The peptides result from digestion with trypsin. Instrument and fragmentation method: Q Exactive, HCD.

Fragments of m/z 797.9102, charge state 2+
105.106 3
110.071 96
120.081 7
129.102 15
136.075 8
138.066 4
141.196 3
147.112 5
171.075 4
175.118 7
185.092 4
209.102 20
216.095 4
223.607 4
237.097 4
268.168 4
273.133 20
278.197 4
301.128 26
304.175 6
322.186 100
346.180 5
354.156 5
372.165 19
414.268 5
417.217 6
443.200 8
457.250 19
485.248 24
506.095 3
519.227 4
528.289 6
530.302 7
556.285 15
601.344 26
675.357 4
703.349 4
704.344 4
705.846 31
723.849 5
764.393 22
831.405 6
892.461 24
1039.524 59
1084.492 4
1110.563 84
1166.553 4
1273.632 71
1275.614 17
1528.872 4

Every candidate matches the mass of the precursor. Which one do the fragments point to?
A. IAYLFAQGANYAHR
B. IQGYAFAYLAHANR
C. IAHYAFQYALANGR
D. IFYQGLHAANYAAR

Answer: C

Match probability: 0.99
Peak labels: y1 +R (175.118) | y3 +NG (346.180) | y4 +A (417.217) | y5 +L (530.302) | y6 +A (601.344) | y7 +Y (764.393) | y8 +Q (892.461) | y9 +F (1039.524) | y10 +A (1110.563) | y11 +Y (1273.632) | y12(2+) +H (705.846) | b3 +IAH (322.186) | b4 +Y (485.248) | b5 +A (556.285) | b6 +F (703.349) | b7 +Q (831.405) | b3-H2O (304.175) | a4 (457.250) | a5 (528.289) | a6 (675.357) | internal AH (209.102) | internal HY-CO (273.133) | internal HY (301.128) | internal AHY (372.165) | internal AHYA (443.200) | imm(H) (110.071) | imm(F) (120.081) | imm(Y) (136.075)